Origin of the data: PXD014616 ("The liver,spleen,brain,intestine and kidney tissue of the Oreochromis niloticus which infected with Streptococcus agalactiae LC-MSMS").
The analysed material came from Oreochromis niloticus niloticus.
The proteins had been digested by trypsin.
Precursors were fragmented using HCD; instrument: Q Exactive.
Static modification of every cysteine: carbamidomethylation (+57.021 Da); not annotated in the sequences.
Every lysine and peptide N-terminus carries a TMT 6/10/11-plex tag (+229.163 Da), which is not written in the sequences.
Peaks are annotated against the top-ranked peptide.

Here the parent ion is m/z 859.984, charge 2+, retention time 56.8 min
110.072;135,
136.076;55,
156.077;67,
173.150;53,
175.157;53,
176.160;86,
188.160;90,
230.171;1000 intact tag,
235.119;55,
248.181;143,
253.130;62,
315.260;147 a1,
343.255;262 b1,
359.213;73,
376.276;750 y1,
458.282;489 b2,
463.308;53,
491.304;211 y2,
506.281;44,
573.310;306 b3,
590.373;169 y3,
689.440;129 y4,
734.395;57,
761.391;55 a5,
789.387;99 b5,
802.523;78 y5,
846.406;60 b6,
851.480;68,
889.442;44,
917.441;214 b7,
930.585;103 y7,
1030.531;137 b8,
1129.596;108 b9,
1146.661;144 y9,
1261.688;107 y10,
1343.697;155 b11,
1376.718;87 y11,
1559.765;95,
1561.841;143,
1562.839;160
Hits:
1. IDDSEGAIVVDK: 99%
PTMs: only the fixed ones
Chemical formula: C69[13C]8H129N15[15N]2O26
Calculated monoisotopic mass: 1717.9504 Da
Intensity explained: 76%
Bond coverage: 10 of 11
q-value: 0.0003
Source protein: Cofilin 1 (non-muscle), like (cfl1l, I3JUP2)
Order not shown by the fragments: S4-E5